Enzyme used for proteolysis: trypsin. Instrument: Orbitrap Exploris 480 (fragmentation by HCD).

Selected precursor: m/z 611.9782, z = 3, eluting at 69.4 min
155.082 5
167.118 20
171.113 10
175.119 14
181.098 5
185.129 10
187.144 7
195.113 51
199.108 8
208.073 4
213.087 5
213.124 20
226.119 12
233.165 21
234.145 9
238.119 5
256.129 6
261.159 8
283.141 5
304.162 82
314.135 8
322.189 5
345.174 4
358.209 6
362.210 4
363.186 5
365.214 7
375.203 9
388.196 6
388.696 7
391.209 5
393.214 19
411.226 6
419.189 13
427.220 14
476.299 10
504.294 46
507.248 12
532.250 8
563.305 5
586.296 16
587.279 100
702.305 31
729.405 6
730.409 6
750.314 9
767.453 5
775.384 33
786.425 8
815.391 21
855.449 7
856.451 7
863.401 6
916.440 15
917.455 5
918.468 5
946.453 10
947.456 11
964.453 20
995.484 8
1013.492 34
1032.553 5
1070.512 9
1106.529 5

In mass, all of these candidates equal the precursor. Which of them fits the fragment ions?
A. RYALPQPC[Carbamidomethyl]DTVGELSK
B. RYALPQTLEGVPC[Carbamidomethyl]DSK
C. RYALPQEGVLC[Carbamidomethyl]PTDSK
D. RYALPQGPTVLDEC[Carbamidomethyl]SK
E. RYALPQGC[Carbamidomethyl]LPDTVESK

Chosen: E (RYALPQGC[Carbamidomethyl]LPDTVESK). Tally of matched b and y ions: 4 for A, 4 for B, 4 for C, 5 for D and 10 for E.

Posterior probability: 0.99
Assigned peaks: y2 234.145 | y3 363.186 | y5 563.305 | y7 775.384 | y7++ 388.196 | b3 391.209 | b4 504.294 | b6 729.405 | b7 786.425 | b8 946.453 | y3-H2O 345.174 | a4 476.299 | a8 918.468 | b8 isotope 947.456